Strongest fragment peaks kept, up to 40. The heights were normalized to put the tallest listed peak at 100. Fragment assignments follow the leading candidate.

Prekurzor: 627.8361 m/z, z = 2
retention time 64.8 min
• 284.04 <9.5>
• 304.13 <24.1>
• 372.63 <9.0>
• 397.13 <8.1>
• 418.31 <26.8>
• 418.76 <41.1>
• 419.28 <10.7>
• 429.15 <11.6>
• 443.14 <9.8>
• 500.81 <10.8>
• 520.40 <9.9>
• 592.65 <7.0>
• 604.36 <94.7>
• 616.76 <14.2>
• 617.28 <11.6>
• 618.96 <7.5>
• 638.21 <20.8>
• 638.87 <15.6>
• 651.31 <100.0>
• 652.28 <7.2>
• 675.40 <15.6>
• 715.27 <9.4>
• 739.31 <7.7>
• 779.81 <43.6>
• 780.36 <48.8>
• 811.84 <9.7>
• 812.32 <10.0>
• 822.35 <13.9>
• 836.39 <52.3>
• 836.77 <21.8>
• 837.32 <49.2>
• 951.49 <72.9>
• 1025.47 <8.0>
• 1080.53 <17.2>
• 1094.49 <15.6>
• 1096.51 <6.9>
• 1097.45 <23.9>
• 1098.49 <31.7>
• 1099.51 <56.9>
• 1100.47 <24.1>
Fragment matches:
* 304.13 = y2
* 651.31 = y5
* 837.32 = y7
* 418.31 = b1
* 604.36 = b3
* 675.40 = b4
* 822.35 = b5
* 951.49 = b6
* 1080.53 = b7
* 618.96 = precursor-H2O^2
* 652.28 = y5 M+1
Possible peptides:
- [TMTpro]-IADAFEER [99%]
Chemical formula: C49[13C]7H88N12[15N]2O18 | Mass error: -0.0 ppm | Explained intensity: 43% | Bond coverage: 6 of 7 | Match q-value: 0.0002

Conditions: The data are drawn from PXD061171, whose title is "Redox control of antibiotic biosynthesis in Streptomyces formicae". The material is from Streptomyces formicae. Conditions of this sample: material: whole-cell biomass; medium: SFM agar; time: 5 days growth. Protease for the digest: trypsin. Instrument and fragmentation method: Orbitrap Eclipse, CID. Expect fragment mass errors of up to 0.5 m/z.